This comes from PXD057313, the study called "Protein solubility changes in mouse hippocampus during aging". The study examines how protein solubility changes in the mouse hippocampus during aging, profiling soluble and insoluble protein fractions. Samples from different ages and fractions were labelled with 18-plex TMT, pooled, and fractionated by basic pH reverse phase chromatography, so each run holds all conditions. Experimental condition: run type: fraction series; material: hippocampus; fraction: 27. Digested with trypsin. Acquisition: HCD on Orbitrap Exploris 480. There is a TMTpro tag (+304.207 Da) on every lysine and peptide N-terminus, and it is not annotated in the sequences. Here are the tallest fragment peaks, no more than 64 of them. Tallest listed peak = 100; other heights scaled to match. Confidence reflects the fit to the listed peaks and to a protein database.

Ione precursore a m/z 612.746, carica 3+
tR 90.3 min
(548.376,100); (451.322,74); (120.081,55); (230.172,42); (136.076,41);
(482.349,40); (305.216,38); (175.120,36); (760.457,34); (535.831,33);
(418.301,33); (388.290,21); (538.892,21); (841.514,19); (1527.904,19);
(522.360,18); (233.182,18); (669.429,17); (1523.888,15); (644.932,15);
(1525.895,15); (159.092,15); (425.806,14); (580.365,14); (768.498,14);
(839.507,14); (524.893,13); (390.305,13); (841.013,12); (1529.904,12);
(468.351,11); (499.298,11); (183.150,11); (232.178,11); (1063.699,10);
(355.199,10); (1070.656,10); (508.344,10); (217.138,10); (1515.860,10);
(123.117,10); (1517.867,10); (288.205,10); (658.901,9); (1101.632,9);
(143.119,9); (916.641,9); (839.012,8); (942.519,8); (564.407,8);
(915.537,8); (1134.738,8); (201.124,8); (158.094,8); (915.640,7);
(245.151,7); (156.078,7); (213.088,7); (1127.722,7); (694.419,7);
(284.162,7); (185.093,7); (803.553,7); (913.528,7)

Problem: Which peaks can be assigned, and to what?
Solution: y(1) +K (451.32) | y(2) +P (548.38) | y(4) +PD (760.46) | b(1) +L (418.30) | b(2)++ +K (425.81) | b(3)++ +L (482.35) | b(4)++ +I (538.89) | b(6)++ +PD (644.93) | a(1) (390.31) | whole tag (305.22)

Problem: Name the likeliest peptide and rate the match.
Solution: LKLIPDPK (prob. 99%)

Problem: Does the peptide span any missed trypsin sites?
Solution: 1 skipped, after K2.